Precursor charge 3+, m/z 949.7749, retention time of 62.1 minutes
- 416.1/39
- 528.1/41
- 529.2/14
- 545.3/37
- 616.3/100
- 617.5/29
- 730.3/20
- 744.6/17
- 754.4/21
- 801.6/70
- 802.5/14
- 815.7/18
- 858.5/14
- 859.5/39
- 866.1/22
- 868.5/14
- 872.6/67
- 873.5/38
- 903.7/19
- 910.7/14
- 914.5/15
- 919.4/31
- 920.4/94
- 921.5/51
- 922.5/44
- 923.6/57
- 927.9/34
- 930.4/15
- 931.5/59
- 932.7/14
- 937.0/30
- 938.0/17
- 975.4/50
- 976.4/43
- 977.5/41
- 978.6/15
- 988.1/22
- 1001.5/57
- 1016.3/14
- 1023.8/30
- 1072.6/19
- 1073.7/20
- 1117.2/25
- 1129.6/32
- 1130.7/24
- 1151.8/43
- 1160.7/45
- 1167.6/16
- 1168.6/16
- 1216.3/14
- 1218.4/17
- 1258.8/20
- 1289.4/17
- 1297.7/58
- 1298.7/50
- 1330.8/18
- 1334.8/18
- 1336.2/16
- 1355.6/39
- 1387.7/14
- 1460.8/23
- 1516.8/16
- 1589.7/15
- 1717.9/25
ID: HDC(cam)DLLREQYEEEQEAK(cm)AELQR
Conf.: moderate, 75%
Runners-up: another sequence or form (very low, 25%)
Fragment ions: y5 = 616.3 | b14++ = 923.6 | y18++ = 1160.7 | b18++ or y18-H2O++ = 1151.8 | b4 = 528.1 | y3 = 416.1 | y21++ = 1355.6 | b13++ = 859.5 | y4 = 545.3 | b16++ = 1023.8 | y5 13C = 617.5 | b15++ = 988.1 | b6 = 754.4 | b11++ = 730.3 | y19++ = 1218.4 | b9 = 1167.6 | b14-H2O++ = 914.5 | b19++ = 1216.3 | b4 13C = 529.2 | y6 = 802.5

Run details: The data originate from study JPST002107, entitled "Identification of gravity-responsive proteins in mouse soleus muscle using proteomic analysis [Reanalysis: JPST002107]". Organism of origin: Mus musculus. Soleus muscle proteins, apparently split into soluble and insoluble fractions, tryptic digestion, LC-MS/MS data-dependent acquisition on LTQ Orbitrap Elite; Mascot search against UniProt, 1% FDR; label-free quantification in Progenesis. Protease: trypsin. The spectra come from LTQ Orbitrap Elite, and fragmentation was by CID. Fragments were measured at unit resolution, so match them within 0.5 m/z.